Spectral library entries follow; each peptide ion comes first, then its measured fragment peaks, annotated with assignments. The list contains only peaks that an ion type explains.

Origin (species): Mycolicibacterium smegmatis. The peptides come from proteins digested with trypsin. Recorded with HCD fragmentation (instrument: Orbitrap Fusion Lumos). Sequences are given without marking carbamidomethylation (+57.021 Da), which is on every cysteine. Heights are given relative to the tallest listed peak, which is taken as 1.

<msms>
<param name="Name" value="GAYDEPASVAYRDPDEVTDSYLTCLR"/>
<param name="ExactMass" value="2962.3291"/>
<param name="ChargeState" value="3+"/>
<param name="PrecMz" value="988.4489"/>
<mzs>245.076 279.096 292.129 407.154 408.136 508.201 536.196 549.281 662.363 912.457 1027.479 1037.475 1087.013 1128.533 1130.533 1166.042 1214.570 1279.094 1336.606 1356.638 1568.720</mzs>
<intensities>0.045 0.213 0.043 0.093 0.049 0.060 0.078 0.135 0.079 0.273 0.139 0.243 0.125 0.157 0.113 0.133 1.000 0.145 0.121 0.110 0.166</intensities>
<annotation>"int. DE" "int. YD" "b3" "b4" "int. YDE" "a5" "b5" "y4" "y5" "y7" "y8" "y17++" "y18++" "y9" "y19++" "y20++" "y21++" "y22++" "y23++" "y11" "y13"</annotation>
</msms>
Chance of being right: 0.99

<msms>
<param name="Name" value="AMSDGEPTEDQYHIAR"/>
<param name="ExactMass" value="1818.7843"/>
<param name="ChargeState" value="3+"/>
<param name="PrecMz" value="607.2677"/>
<mzs>175.089 175.118 187.070 199.107 203.065 203.084 246.154 260.087 359.238 389.128 443.175 496.298 566.773 571.233 615.297 708.330 787.419 800.358 809.359 902.448 1031.486 1132.539 1229.584</mzs>
<intensities>0.410 0.074 0.094 0.061 0.103 0.139 0.125 0.117 0.124 0.054 0.060 0.149 0.066 0.047 1.000 0.102 0.083 0.047 0.163 0.128 0.148 0.113 0.256</intensities>
<annotation>"a2" "y1" "int. GE" "int. PT" "int. SD" "b2" "y2" "int. SDG" "y3" "int. SDGE" "int. PTED" "y4" "y9++" "int. PTEDQ" "y10++" "y12++" "y6" "y14-H2O++" "y14++" "y7" "y8" "y9" "y10"</annotation>
</msms>
Chance of being right: 0.99

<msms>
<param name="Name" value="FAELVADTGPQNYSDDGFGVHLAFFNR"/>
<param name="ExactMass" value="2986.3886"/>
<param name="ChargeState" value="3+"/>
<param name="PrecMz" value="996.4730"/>
<mzs>175.118 191.117 201.086 219.112 243.133 314.170 348.154 433.242 436.229 461.237 560.306 583.295 654.332 767.417 904.473 1042.479 1060.561 1070.982 1179.029 1214.550 1264.641 1581.724</mzs>
<intensities>0.121 0.353 0.125 0.756 0.178 0.312 1.000 0.174 0.193 0.492 0.119 0.274 0.650 0.384 0.406 0.493 0.315 0.290 0.213 0.336 0.394 0.233</intensities>
<annotation>"y1" "a2" "int. AE" "b2" "int. EL" "int. AEL" "b3" "a4" "y3" "b4" "b5" "y4" "y5" "y6" "y7" "y18++" "y9" "y19++" "y21++" "y22++" "y11" "y14"</annotation>
</msms>
Chance of being right: 0.99

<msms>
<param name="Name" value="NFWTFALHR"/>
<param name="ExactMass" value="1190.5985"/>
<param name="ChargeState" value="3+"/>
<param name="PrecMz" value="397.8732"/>
<mzs>120.080 159.091 175.118 234.122 245.091 248.652 312.176 425.259 496.295 643.363 744.412</mzs>
<intensities>1.000 0.440 0.606 0.599 0.536 0.340 0.361 0.489 0.980 0.373 0.541</intensities>
<annotation>"Imm-F" "Imm-W" "y1" "a2" "b2-NH3" "y4++" "y2" "y3" "y4" "y5" "y6"</annotation>
</msms>
Chance of being right: 0.99

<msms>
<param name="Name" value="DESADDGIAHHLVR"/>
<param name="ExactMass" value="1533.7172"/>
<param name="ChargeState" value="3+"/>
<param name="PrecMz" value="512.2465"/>
<mzs>131.081 159.076 175.118 217.081 245.076 274.186 288.082 314.097 331.197 332.107 366.715 387.270 423.257 451.768 509.281 524.328 566.794 602.312 645.828 661.386 701.342 732.423 845.506 902.527 1017.554 1132.578</mzs>
<intensities>0.077 0.082 0.180 0.952 0.514 0.087 0.066 0.120 0.118 0.074 0.156 0.157 0.057 0.482 0.362 0.398 0.422 0.370 1.000 0.332 0.033 0.497 0.037 0.088 0.039 0.044</intensities>
<annotation>"int. SA-CO" "int. SA" "y1" "a2" "b2" "y2" "int. DDG" "b3-H2O" "y5++" "b3" "y6++" "y3" "y7++" "y8++" "y9++" "y4" "y10++" "y11++" "y12++" "y5" "y13-H2O++" "y6" "y7" "y8" "y9" "y10"</annotation>
</msms>
Chance of being right: 0.99

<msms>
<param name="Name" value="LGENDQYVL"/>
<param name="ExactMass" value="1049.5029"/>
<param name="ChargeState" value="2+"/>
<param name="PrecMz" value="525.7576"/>
<mzs>132.101 136.075 231.169 235.143 244.091 263.138 292.128 358.135 407.155 414.197 416.140 511.213 512.196 521.197 529.224 639.271 640.256 657.281 802.335 803.320 820.343</mzs>
<intensities>0.928 1.000 0.285 0.147 0.057 0.060 0.057 0.106 0.092 0.083 0.074 0.054 0.065 0.114 0.092 0.082 0.253 0.395 0.142 0.271 0.253</intensities>
<annotation>"y1" "Imm-Y" "y2" "int. YV-CO" "int. EN" "int. YV" "int. QY" "int. NDQ" "int. DQY" "b4" "int. GEND" "b5-H2O" "b5-NH3" "int. NDQY" "b5" "b6-H2O" "b6-NH3" "b6" "b7-H2O" "b7-NH3" "b7"</annotation>
</msms>
Chance of being right: 0.99